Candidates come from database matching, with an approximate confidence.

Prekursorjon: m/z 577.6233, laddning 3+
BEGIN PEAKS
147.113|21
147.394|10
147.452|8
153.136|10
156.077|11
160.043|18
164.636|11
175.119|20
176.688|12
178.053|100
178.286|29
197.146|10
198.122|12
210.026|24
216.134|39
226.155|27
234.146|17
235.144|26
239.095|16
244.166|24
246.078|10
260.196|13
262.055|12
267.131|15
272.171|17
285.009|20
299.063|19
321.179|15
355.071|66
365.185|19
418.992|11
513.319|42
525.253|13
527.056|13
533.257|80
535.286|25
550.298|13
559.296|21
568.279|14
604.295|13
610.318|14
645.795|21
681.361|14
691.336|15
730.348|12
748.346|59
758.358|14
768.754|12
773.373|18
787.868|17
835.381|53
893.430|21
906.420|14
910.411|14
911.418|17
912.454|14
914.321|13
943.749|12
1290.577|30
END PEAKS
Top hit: SKPKPASEASGSAPDSSK
Reliability: almost certain
Other possibilities: n/a
Molecular formula: C71H119N21O29
Error: -0.1 ppm
Bonds covered: 11 of 17
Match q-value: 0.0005
Organism: Mus musculus
Precursor neutral mass: 1729.848 Da
Fragment matches:
147.113: y1 +K
234.146: y2 +S
321.179: y3 +S
533.257: y5 +PD
267.131: y5 2+
604.295: y6 +A
691.336: y7 +S
748.346: y8 +G
835.381: y9 +S
906.420: y10 +A
1290.577: y14
645.795: y14 2+
758.358: y16 2+ +PK
216.134: b2 +SK
730.348: y8-H2O
198.122: b2-H2O
610.318: int. PKPASE

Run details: The sample was taken from Mus musculus. The sample: strain: EGFP-SSC cell line; material: spermatogonial stem cell lysate; treatment: H3K9me2 peptide bait; time: 48 h differentiation co-culture; extract: biotin-streptavidin peptide pull-down, on-bead digest. Proteins were cut into peptides with trypsin. Mass spectrometer: Orbitrap Fusion Lumos. Fragment peaks have been charge-reduced to 1+ wherever their charge could be determined.